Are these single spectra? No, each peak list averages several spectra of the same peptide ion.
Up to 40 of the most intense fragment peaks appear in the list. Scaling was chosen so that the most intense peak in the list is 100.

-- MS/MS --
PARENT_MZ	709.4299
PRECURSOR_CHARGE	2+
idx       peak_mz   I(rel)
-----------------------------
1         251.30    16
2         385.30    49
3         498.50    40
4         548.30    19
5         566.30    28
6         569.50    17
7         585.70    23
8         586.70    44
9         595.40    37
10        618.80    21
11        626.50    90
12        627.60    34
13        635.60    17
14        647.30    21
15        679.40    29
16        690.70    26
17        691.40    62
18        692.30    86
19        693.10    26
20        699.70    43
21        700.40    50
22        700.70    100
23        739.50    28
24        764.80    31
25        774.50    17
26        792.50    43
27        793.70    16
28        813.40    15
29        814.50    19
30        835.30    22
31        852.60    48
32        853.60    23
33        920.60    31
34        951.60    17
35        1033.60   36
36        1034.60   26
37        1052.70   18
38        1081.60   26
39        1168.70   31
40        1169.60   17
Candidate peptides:
1. IDHTVLLGALPLR (prob. 99%)
Modified residues: none; Intensity explained: 54%; Backbone bonds with an ion: 9 of 12; Protein: Phosphatidylglycerophosphatase and protein-tyrosine phosphatase 1 (Ptpmt1, P0C089); Location: 41-53; Residues whose order the peaks leave open: I1-D2, P11-R13
Annotated peaks:
m/z 385.30: y3+
m/z 498.50: y4+
m/z 548.30: b5-H2O+
m/z 566.30: b5+
m/z 569.50: y5+
m/z 595.40: y11++
m/z 626.50: y6+
m/z 627.60: y6+ M+1
m/z 679.40: b6+
m/z 700.70: parent-H2O++
m/z 739.50: y7+
m/z 774.50: b7-H2O+
m/z 792.50: b7+
m/z 852.60: y8+
m/z 853.60: y8+ M+1
m/z 920.60: b9+
m/z 951.60: y9+
m/z 1033.60: b10+
m/z 1034.60: b10+ M+1
m/z 1052.70: y10+

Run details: Biological source: Rattus norvegicus. Fragment ions were generated by CID. MS2 resolution: low (0.5 m/z tolerance).